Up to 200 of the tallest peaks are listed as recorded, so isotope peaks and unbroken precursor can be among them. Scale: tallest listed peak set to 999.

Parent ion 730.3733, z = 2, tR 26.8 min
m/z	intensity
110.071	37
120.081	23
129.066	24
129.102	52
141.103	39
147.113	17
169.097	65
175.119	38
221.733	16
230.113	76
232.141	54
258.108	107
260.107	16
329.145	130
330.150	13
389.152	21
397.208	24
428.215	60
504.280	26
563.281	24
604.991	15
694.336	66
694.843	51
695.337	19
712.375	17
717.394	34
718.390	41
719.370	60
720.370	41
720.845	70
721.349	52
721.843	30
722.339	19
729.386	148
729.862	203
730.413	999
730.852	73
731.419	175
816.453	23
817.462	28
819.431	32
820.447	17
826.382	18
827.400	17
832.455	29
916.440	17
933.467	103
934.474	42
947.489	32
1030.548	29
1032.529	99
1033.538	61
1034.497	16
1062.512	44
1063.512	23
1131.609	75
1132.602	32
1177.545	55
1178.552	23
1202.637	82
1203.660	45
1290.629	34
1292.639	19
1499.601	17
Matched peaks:
175.119  y1 +R
504.280  y4 +ISE
819.431  y7 +TVD
933.467  y8 +N
1032.529  y9 +V
1131.609  y10 +V
1202.637  y11 +A
129.066  b1 +(+57.02)-A
258.108  b2 +E
329.145  b3 +A
428.215  b4 +V
916.440  y8-NH3
230.113  a2
330.150  b3 M+1
934.474  y8 M+1
1033.538  y9 M+1
Rank 1: (+57.02)-AEAVVNTVDISER
Confidence: leaning, 80%
Next best: AE(+57.02)AVVNTVDISER (doubtful, 10%)
The site of the modification is ambiguous.
From protein: pre-rRNA 2'-O-ribose RNA methyltransferase FTSJ3 (FTSJ3, Q8IY81)
Taxon: Homo sapiens
Observed mass: 1458.732 Da

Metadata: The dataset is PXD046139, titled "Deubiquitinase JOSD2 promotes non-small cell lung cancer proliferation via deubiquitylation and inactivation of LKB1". The material is from Homo sapiens. Experimental condition: material: cell lysate affinity pull-down. Digested with trypsin. The instrument was Q Exactive Plus, and the fragmentation method was HCD.